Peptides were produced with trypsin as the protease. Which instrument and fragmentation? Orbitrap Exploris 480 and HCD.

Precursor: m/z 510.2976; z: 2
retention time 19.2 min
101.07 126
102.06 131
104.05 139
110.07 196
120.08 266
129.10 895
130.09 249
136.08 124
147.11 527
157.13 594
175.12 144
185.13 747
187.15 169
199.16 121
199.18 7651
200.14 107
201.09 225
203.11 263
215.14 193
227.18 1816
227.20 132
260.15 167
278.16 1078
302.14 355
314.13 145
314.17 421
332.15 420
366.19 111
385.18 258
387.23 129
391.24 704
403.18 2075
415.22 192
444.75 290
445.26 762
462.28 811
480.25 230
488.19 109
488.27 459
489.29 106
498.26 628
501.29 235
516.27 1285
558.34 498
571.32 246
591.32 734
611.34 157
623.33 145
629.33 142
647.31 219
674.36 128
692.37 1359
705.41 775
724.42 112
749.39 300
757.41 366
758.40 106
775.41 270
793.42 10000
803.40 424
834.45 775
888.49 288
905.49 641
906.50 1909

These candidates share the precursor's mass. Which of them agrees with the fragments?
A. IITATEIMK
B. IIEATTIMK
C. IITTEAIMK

Option C. Matched b and y ions per candidate: 7 for A, 6 for B and 9 for C.

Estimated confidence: firm
Peak labels:
m/z 793.42: y7
m/z 199.18: a2
m/z 403.18: int TTEA
m/z 906.50: y8
m/z 227.18: b2
m/z 692.37: y6
m/z 278.16: y2
m/z 129.10: y1-H2O
m/z 462.28: y4
m/z 445.26: y4-NH3
m/z 591.32: y5
m/z 391.24: y3
m/z 147.11: y1
m/z 332.15: int TTE
m/z 302.14: int TEA
m/z 444.75: y8-H2O^2
m/z 888.49: y8-H2O
m/z 775.41: y7-H2O
m/z 203.11: int TT
m/z 130.09: y1-NH3
m/z 501.29: precursor-H2O^2
m/z 201.09: int EA
m/z 215.14: int IT
m/z 415.22: int TEAI
m/z 187.15: int IT-CO
m/z 260.15: y2-H2O
m/z 104.05: Imm-M
m/z 102.06: Imm-E
m/z 674.36: y6-H2O
m/z 724.42: b7-H2O
Another precursor seems to contribute: IAEFIAQAR/2 at m/z 509.79, with y1 175.12, b2 185.13, b3 314.17, y5 558.34, y6 705.41, y7 834.45, y8 905.49